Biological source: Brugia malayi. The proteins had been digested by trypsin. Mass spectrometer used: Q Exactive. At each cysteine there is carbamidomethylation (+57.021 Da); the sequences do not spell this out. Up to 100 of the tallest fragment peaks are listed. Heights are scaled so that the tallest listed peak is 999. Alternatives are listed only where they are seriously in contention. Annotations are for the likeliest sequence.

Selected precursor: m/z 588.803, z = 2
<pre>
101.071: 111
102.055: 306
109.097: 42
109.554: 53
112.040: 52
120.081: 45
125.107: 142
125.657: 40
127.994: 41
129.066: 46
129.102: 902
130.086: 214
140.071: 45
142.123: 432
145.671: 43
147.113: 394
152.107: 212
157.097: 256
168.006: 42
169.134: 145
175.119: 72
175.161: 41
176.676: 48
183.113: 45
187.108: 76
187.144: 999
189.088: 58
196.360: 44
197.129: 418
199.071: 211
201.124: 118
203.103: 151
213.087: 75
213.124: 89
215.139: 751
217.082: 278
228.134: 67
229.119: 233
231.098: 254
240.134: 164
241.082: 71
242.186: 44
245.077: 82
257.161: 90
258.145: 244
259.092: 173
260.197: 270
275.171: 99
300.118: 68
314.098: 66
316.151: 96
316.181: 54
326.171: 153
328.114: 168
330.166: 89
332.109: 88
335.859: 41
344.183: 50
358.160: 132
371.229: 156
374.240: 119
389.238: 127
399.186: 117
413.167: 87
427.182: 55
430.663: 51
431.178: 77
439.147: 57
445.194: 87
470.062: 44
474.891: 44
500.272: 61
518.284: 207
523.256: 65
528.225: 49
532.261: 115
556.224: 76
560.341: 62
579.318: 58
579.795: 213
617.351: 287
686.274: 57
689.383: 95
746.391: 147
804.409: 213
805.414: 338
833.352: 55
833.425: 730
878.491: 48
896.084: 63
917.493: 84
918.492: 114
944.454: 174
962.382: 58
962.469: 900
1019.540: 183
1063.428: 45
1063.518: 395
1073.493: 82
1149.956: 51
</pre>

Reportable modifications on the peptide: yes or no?
No modifications to list.

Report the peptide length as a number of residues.
10 amino acid residues.

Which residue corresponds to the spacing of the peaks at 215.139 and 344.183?
They sit 129.044 apart, and that matches glutamate (E) (residue mass 129.043).

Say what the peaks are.
ion	m/z
immonium E	102.055
y1-H2O	129.102
y1-NH3	130.086
y1	147.113
a2	187.144
internal-ES-CO	189.088
b2-H2O	197.129
internal-ES-H2O	199.071
internal-EV-CO	201.124
internal-TE-CO	203.103
internal-TE-H2O	213.087
b2	215.139
internal-ES	217.082
internal-EV	229.119
internal-TE	231.098
internal-EE-H2O	241.082
y2-H2O	242.186
internal-EE	259.092
y2	260.197
internal-SEV	316.151
b3-H2O	326.171
b3	344.183
internal-EVE	358.160
y3-H2O	371.229
y3	389.238
internal-ESEV	445.194
y4-H2O	500.272
y4	518.284
y9-H2O++	523.256
y9++	532.261
p-H2O++	579.795
y5	617.351
y6	746.391
y7	833.425
y8-H2O	944.454
y8	962.469
y9	1063.518

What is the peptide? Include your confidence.
LTESEVEELK
Probability: 0.99
Probable co-eluting peptide: GVTLDESVVQK [z=2] - b2 157.097, b3 258.145, y2 275.171, y3 374.240, y5 560.341, y6 689.383, y7 804.409, y8 917.493